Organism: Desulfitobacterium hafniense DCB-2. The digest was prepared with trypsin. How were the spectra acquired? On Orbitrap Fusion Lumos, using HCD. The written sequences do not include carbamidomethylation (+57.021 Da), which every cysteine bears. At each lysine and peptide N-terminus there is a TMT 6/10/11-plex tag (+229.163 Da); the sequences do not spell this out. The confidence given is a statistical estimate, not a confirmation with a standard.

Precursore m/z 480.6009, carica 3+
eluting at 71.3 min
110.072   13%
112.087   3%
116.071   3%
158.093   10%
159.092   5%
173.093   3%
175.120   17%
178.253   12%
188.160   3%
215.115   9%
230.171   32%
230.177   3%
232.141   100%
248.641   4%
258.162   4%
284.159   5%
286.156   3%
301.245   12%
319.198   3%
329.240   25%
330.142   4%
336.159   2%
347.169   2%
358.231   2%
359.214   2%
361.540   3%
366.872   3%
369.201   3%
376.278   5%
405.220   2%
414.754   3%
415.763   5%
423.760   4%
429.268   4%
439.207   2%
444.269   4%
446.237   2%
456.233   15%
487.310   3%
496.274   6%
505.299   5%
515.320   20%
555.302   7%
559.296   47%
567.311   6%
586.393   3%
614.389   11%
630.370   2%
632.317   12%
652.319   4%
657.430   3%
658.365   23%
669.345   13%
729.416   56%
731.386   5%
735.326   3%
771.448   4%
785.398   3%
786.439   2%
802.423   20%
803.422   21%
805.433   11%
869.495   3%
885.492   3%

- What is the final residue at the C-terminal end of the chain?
  The residue is arginine (R).

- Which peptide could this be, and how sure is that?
  VDDVINVSGHR - secure, 98%

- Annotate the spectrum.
  110.07 -> imm. H | 112.09 -> imm. R-NH3 | 158.09 -> y_1-NH3 | 175.12 -> y_1 | 230.17 -> intact tag | 301.25 -> a_1 | 329.24 -> b_1 | 369.20 -> y_3 | 439.21 -> y_4-NH3 | 444.27 -> b_2 | 456.23 -> y_4 | 555.30 -> y_5 | 559.30 -> b_3 | 630.37 -> a_4 | 652.32 -> y_6-NH3 | 658.37 -> b_4 | 669.35 -> y_6 | 771.45 -> b_5 | 885.49 -> b_6

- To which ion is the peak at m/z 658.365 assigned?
  The ion b_4 accounts for m/z 658.365: the first 4 residues (VDDV), charge 1+.